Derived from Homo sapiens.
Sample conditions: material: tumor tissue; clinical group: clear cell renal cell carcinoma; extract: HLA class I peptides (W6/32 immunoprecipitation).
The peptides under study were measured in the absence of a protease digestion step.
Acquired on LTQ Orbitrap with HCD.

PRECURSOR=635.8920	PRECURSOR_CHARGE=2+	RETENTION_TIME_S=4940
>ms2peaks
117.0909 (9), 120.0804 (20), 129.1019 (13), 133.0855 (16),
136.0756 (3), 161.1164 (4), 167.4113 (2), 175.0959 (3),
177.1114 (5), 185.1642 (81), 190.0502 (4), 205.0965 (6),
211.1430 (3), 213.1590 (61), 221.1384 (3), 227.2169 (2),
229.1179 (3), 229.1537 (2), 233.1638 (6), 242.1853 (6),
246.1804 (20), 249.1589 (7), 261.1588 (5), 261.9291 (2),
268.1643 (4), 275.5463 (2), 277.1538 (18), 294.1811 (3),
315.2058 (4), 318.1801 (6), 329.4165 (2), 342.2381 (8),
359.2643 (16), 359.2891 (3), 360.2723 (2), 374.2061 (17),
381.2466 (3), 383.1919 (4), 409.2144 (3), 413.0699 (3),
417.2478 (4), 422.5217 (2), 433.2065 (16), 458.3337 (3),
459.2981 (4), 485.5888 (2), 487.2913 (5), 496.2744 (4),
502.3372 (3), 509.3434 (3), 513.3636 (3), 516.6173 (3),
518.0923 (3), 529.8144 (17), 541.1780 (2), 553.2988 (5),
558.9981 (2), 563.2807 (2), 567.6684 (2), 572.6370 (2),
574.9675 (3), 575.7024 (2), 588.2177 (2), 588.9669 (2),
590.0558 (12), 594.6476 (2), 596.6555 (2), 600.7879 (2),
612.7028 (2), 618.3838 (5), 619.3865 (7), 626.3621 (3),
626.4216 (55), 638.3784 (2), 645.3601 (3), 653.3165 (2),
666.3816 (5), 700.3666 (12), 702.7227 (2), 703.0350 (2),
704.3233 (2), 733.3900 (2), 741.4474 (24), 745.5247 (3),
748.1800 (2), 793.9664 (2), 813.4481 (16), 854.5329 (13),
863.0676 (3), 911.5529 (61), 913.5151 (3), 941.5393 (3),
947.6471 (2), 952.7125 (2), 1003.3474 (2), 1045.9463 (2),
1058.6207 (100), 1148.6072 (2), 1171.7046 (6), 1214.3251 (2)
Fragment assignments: y2+ +KV at 246.1804 | y3+ +I at 359.2643 | y4+ +V at 458.3337 | y6+ +PA at 626.4216 | y7+ +D at 741.4474 | y8+ +L at 854.5329 | y9+ +G at 911.5529 | y10+ +F at 1058.6207 | y10++ at 529.8144 | y11+ +L at 1171.7046 | b2+ +VL at 213.1590 | b4+ +FG at 417.2478 | b6+ +LD at 645.3601 | b8+ +PA at 813.4481 | y2-NH3+ at 229.1537 | y3-NH3+ at 342.2381 | a2+ at 185.1642 | internal-FG at 205.0965 | internal-LD at 229.1179 | internal-LF-CO at 233.1638 | internal-IK at 242.1853 | internal-LF at 261.1588 | internal-PAV at 268.1643 | internal-LFG at 318.1801 | internal-PAVI at 381.2466 | internal-GLDP at 383.1919 | internal-FGLD at 433.2065 | internal-PAVIK at 509.3434 | imm F at 120.0804
Possible peptides:
  VLFGLDPAVIKV 99%
Precursor mass error: -0.2 ppm; Bond coverage: 9 of 11; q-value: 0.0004; Species: Homo sapiens; Observed mass: 1269.769 Da; Stretches of unproven order: P7-A8, K11-V12